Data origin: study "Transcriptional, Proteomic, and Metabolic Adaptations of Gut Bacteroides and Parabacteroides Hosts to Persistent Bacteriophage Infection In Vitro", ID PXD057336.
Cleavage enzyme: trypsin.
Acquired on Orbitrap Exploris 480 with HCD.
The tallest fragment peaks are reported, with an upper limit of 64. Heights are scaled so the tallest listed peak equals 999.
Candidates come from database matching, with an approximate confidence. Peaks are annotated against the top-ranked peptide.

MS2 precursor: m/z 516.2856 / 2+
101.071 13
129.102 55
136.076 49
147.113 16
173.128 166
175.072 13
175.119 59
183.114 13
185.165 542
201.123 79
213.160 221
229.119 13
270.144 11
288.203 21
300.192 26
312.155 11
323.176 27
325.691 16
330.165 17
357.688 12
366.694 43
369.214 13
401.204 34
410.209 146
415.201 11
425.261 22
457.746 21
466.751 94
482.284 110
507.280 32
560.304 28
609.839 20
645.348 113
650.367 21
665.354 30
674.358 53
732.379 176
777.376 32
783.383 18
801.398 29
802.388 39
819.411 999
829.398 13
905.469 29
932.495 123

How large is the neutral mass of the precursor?
By the relation M = (m/z − 1.00728) × 2, M is 1030.557 Da.

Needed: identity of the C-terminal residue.
R = arginine.

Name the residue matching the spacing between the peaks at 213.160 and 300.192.
The residue matching the gap of 87.032 is serine (S), residue mass 87.032.

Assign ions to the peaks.
- y1+ +R, 175.12
- y2+ +I, 288.20
- y3+ +H, 425.26
- y4+ +G, 482.28
- y5+ +Y, 645.35
- y5++, 323.18
- y6+ +S, 732.38
- y6++, 366.69
- y7+ +S, 819.41
- y7++, 410.21
- y8+ +L, 932.50
- y8++, 466.75
- b2+ +VL, 213.16
- b3+ +S, 300.19
- y6-H2O++, 357.69
- y7-H2O+, 801.40
- y7-NH3+, 802.39
- y7-H2O++, 401.20
- y8-H2O++, 457.75
- b4-H2O+, 369.21
- a2+, 185.17
- p-H2O++, 507.28
- internal-LS-CO, 173.13
- internal-SS, 175.07
- internal-LS-H2O, 183.11
- internal-LS, 201.12
- imm(Y), 136.08

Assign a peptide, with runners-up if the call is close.
VLSSYGHIR - 99%

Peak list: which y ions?
y1, y2, y3, y4, y5, y6, y7 and y8.

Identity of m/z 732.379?
The signal at m/z 732.379 corresponds to y6+, namely the last 6 residues (SYGHIR), charge 1+.

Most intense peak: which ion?
That peak, m/z 819.411, is y7+: the last 7 residues (SSYGHIR), charge 1+.

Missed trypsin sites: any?
None.